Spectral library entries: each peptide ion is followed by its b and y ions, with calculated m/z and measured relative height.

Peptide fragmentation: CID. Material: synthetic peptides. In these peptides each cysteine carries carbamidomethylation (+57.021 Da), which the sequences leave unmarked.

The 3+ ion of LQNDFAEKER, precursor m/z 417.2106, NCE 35
(175.119 2.0) y1
(242.150 11.0) b2
(390.206 15.0) y6++
(432.257 2.0) y3
(447.719 4.0) y7++
(471.220 2.0) b4
(504.741 100.0) y8++
(538.256 1.0) b9++
(561.299 23.0) y4
(568.770 12.0) y9++

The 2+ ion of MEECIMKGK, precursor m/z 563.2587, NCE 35
(204.134 14.0) y2
(261.090 32.0) b2
(332.229 16.0) y3
(368.696 2.0) y6++
(390.133 13.0) b3
(433.217 24.0) y7++
(461.695 1.0) b7++
(463.270 33.0) y4
(490.206 5.0) b8++
(497.738 20.0) y8++
(550.164 11.0) b4
(576.354 17.0) y5
(663.248 12.0) b5
(736.384 48.0) y6
(794.288 12.0) b6
(865.427 100.0) y7
(922.383 5.0) b7
(979.405 12.0) b8
(994.470 24.0) y8

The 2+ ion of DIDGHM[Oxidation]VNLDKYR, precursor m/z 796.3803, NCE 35
(338.182 4.5) y2
(466.277 45.5) y3
(538.226 13.6) b5
(581.304 9.1) y4
(596.301 13.6) y9++
(624.811 100.0) y10++
(682.325 27.3) y11++
(685.261 9.1) b6
(694.388 9.1) y5
(738.867 50.0) y12++
(784.329 9.1) b7
(808.431 22.7) y6
(907.500 27.3) y7
(1011.456 9.1) b9
(1054.535 22.7) y8
(1126.483 27.3) b10

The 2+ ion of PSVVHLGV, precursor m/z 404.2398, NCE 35
(118.086 1.0) y1
(175.108 16.0) y2
(185.092 29.0) b2
(260.648 36.0) b5++
(284.160 14.0) b3
(288.192 35.0) y3
(312.197 1.0) y6++
(317.190 60.0) b6++
(345.700 75.0) b7++
(355.713 2.0) y7++
(383.229 15.0) b4
(425.251 31.0) y4
(520.288 100.0) b5
(524.319 35.0) y5
(623.388 72.0) y6
(633.372 26.0) b6
(690.393 8.0) b7
(710.420 73.0) y7

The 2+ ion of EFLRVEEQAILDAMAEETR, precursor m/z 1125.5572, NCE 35
(405.209 6.0) y3
(534.252 2.0) y4
(546.303 3.0) b4
(551.780 2.0) b9++
(605.289 5.0) y5
(610.303 2.0) y11++
(645.372 2.0) b5
(664.864 2.0) b11++
(736.329 3.0) y6
(738.854 2.0) y13++
(757.896 7.0) b13++
(774.414 10.0) b6
(807.367 100.0) y7
(823.416 15.0) b14++
(852.909 2.0) y15++
(858.935 4.0) b15++
(903.457 15.0) b7
(922.393 12.0) y8
(923.456 3.0) b16++
(930.960 2.0) y16++
(987.502 7.0) y17++
(1031.516 6.0) b8
(1035.478 14.0) y9
(1038.501 5.0) b18++
(1061.036 26.0) y18++
(1102.553 14.0) b9
(1148.562 6.0) y10
(1215.637 5.0) b10
(1219.599 6.0) y11
(1328.721 8.0) b11
(1347.657 10.0) y12
(1443.748 69.0) b12
(1476.700 14.0) y13
(1514.785 3.0) b13
(1605.742 6.0) y14
(1645.825 5.0) b14
(1704.811 6.0) y15
(1716.863 3.0) b15
(1845.905 4.0) b16
(1973.996 2.0) y17
(1974.948 9.0) b17

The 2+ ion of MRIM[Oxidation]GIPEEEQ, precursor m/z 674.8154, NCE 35
(548.268 4.0) b4
(601.781 6.0) b10++
(631.257 96.0) y5
(718.374 100.0) b6
(801.362 3.0) y7
(944.469 4.0) b8
(1061.482 1.0) y9
(1073.512 6.0) b9
(1202.554 10.0) b10